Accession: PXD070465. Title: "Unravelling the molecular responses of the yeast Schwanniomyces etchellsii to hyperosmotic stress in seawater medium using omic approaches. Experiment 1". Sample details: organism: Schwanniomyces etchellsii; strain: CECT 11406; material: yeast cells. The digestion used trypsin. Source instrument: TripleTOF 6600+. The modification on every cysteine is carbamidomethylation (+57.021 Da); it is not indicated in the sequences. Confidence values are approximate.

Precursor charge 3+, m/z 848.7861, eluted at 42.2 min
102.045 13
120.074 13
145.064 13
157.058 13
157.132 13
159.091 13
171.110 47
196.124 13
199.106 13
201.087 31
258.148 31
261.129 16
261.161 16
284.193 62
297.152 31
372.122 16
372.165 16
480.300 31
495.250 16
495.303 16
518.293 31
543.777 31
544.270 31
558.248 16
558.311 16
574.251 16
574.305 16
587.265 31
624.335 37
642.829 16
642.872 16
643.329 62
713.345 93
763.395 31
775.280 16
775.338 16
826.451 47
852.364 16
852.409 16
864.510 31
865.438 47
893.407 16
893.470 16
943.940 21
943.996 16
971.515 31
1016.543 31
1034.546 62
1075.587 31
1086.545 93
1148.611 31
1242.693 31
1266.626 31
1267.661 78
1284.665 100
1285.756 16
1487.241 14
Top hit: GLILTMGSFGGLLPTPYLATYSGSK
Assignment confidence: 0.90
Modified residues: none; Elemental formula: C118H186N26O34S; Explained intensity: 37%; Backbone bonds with an ion: 7 of 24; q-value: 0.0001; Measured neutral mass: 2543.336 Da; Stretches of unproven order: G1-L2, L4-G11, P14-T15, Y17-L18, A19-K25
What each peak is:
mz,ion
171.110,b2
284.193,b3
495.250,y9^2
543.777,y10^2
642.829,y12^2
713.345,y7
1016.543,b11-H2O
1034.546,b11
1086.545,y10
1242.693,b13-H2O
1266.626,y12-H2O
1284.665,y12